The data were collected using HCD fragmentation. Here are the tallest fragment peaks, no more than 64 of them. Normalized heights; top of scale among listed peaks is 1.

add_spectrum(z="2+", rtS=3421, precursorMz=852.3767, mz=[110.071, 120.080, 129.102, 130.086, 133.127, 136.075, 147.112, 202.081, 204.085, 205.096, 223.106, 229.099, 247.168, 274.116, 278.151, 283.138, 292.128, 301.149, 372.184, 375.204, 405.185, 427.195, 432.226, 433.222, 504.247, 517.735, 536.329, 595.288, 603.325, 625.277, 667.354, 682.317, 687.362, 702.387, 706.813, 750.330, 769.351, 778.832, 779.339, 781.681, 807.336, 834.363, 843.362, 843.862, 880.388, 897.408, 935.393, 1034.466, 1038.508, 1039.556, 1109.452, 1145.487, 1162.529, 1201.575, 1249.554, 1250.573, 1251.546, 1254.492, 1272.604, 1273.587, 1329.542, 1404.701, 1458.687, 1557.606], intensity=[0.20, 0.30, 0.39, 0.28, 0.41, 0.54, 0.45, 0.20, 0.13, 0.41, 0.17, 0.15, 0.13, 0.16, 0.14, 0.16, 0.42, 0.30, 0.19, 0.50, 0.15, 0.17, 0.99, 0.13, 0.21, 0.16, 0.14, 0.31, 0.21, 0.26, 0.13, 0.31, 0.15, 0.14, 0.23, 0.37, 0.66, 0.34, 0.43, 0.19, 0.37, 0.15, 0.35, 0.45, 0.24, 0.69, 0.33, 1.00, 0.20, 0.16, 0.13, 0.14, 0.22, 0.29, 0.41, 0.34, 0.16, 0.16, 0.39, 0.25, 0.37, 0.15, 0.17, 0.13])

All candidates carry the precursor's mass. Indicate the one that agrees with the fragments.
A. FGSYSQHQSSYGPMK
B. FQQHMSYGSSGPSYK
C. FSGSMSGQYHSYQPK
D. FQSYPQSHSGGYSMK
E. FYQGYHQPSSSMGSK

Answer: A, FGSYSQHQSSYGPMK. Counting the matched b and y ions gives 22 for A, 3 for B, 5 for C, 4 for D and 3 for E.

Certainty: near certain, 99%
What each peak is:
1034.466,y9
432.226,y4
897.408,y8
769.351,y7
136.075,imm Y
375.204,y3
843.862,precursor-NH3^2
147.112,y1
779.339,a7
292.128,b3
1249.554,y11
205.096,b2
129.102,y1-H2O
807.336,b7
1329.542,b12
750.330,y13^2
843.362,precursor-H2O^2
778.832,y14^2
935.393,b8
595.288,y5
682.317,y6
120.080,imm F
130.086,y1-NH3
625.277,y11^2
880.388,y8-NH3
706.813,y12^2
1162.529,y10
110.071,imm H
274.116,b3-H2O
517.735,y9^2
229.099,internal-PM
1145.487,y10-NH3
278.151,y2
1109.452,b10